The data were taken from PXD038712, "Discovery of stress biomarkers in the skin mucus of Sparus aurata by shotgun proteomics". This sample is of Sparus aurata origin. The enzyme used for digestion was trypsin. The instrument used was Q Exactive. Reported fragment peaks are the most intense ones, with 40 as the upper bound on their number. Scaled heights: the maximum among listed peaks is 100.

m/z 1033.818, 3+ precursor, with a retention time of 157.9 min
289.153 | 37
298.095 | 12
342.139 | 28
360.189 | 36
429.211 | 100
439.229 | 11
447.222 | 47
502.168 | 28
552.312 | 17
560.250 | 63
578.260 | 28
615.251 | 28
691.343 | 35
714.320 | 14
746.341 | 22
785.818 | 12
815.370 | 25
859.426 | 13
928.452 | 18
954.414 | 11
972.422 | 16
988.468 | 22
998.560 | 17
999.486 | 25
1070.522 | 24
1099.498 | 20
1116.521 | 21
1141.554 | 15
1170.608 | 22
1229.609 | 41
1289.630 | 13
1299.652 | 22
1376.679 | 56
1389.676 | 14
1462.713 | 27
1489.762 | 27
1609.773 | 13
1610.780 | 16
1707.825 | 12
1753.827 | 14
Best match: SLDNDGDGVVSFEEFVTFAAALTVIC[+57.0215]HGE
Assignment confidence: 0.90
Monoisotopic mass: 3098.4179 Da | Explained intensity: 24% | Backbone bonds with an ion: 11 of 28 | Neutral mass: 3098.432 Da | Order not fixed by the main ion series: S1-V10, S11-V16, T17-F18, H27-E29
Peaks accounted for:
289.153 | 37 "?"
298.095 | 12 "?"
342.139 | 28 "y3"
360.189 | 36 "?"
429.211 | 100 "?"
439.229 | 11 "?"
447.222 | 47 "?"
502.168 | 28 "y4"
552.312 | 17 "?"
560.250 | 63 "?"
578.260 | 28 "?"
615.251 | 28 "y5"
691.343 | 35 "?"
714.320 | 14 "y6"
746.341 | 22 "?"
785.818 | 12 "?"
815.370 | 25 "y7"
859.426 | 13 "?"
928.452 | 18 "y8"
954.414 | 11 "b10-H2O"
972.422 | 16 "b10"
988.468 | 22 "?"
998.560 | 17 "?"
999.486 | 25 "y9"
1070.522 | 24 "y10"
1099.498 | 20 "?"
1116.521 | 21 "?"
1141.554 | 15 "y11"
1170.608 | 22 "?"
1229.609 | 41 "?"
1289.630 | 13 "?"
1299.652 | 22 "?"
1376.679 | 56 "?"
1389.676 | 14 "y13"
1462.713 | 27 "?"
1489.762 | 27 "?"
1609.773 | 13 "?"
1610.780 | 16 "?"
1707.825 | 12 "?"
1753.827 | 14 "?"
Another precursor seems to contribute: ALQGSFYEGDAYIVLYTR, 2+, precursor 1033.52. Ions: 439.229 -> y3 | 552.312 -> y4 | 998.560 -> y8 | 1170.608 -> y10 | 1299.652 -> y11 | 1462.713 -> y12 | 1609.773 -> y13 | 1753.827 -> y15